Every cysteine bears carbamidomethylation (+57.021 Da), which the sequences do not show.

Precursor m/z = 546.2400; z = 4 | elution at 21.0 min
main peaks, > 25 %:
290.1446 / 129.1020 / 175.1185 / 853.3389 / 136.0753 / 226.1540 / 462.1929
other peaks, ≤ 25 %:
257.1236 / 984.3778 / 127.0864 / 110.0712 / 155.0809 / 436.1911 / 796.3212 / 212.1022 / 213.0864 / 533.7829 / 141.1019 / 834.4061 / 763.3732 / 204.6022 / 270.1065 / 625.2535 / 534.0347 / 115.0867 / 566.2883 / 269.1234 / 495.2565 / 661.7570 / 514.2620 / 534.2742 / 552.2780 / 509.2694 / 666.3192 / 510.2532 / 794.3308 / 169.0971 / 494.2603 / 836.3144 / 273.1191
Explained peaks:
290.1446: y(2)
175.1185: y(1)
853.3389: y(8)
136.0753: imm(Y)
226.1540: b(2)
462.1929: y(4)
984.3778: y(9)
127.0864: int GP-CO
110.0712: imm(H)
155.0809: int GP
436.1911: int PGGSH
796.3212: y(7)
212.1022: int GPG
213.0864: int PD
763.3732: b(9)
270.1065: int PDG
625.2535: y(5)
269.1234: int GPGG
495.2565: b(5)
661.7570: y(13)²⁺
836.3144: y(8)-NH3
273.1191: y(2)-NH3
Plausible peptides:
- PKPDGPGGGPGGSHMGGNYGDDR	0.98
Formula: C89H132N30O33S
Precursor error: +0.7 ppm
Matched intensity: 68%
Backbone bonds with an ion: 11 of 22
Species: Homo sapiens
Measured neutral mass: 2180.931 Da

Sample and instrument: The biological source of the sample is Homo sapiens. Fragmentation = HCD.